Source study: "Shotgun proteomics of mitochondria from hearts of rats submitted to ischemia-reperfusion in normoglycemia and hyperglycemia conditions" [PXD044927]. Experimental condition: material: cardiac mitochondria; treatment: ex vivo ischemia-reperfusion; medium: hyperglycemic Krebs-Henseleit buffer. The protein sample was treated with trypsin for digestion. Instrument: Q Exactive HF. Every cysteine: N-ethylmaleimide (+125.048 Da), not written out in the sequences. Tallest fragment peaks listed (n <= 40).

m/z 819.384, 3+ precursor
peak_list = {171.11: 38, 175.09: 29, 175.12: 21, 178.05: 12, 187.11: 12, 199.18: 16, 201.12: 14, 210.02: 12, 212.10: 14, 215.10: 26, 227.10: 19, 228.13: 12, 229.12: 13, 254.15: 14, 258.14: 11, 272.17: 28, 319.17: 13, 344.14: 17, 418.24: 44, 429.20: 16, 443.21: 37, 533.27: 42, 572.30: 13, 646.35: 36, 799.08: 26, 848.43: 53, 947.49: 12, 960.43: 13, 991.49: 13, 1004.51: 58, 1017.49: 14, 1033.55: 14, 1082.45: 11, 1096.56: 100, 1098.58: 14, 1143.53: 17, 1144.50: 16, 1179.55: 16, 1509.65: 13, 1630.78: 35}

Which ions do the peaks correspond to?
175.12 is y1+ +R, 319.17 is y3+ +GS, 418.24 is y4+ +V, 533.27 is y5+ +D, 646.35 is y6+ +I, 848.43 is y7+ +W(+15.99), 947.49 is y8+ +V, 1004.51 is y9+ +G, 1630.78 is y14+, 1143.53 is y20++, 171.11 is b2+ +VA, 258.14 is b3+ +S, 1509.65 is b14+, 187.11 is int. DV-CO, 201.12 is int. TV, 215.10 is int. DV, 229.12 is int. ID

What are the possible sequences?
#1 VASEQSSHPTCTVGVW(+15.99)IDVGSR, 0.90

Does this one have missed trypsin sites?
No, none.

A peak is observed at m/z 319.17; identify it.
m/z 319.17, ion y3+, the last 3 residues (GSR), charge 1+.

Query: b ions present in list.
b2, b3 and b14.